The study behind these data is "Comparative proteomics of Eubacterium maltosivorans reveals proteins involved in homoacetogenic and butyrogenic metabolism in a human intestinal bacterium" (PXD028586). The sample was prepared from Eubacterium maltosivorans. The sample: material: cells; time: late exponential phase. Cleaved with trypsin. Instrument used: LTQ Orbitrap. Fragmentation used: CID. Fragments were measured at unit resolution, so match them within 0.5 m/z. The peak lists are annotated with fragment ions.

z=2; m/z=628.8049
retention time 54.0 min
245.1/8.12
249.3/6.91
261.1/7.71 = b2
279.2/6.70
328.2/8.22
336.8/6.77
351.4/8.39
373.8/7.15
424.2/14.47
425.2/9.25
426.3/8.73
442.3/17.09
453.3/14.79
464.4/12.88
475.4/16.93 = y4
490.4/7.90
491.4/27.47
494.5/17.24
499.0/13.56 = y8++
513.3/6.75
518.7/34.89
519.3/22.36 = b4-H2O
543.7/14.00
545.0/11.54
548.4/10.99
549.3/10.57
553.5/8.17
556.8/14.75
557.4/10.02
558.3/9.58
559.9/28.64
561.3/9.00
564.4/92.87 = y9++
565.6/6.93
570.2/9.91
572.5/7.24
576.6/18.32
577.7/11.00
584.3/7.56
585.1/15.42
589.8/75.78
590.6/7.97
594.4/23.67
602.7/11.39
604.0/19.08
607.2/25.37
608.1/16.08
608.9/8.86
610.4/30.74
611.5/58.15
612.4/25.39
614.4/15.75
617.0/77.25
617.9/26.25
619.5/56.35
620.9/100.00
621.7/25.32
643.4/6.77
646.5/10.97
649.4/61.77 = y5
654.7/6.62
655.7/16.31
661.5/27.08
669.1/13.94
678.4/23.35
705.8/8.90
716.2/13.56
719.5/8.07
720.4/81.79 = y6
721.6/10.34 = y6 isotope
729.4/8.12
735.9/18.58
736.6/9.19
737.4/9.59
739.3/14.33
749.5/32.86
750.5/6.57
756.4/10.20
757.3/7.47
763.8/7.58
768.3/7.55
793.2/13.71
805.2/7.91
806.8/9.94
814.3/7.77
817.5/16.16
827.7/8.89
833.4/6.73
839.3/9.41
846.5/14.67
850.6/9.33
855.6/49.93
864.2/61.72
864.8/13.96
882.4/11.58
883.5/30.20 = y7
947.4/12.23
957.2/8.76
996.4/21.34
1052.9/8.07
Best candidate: EMLYAC[Propionamide]TNIK - 99%
Chemical formula: C54H89N13O17S2; Precursor mass error: +0.9 ppm; Bond coverage: 6 of 9; Protein match: short-chain-enoyl-CoA hydratase (CPZ25_015200, A0A4P9CAJ7); Protein's organism: Eubacterium maltosivorans; Measured neutral mass: 1255.595 Da; Order taken from the database: T7-K10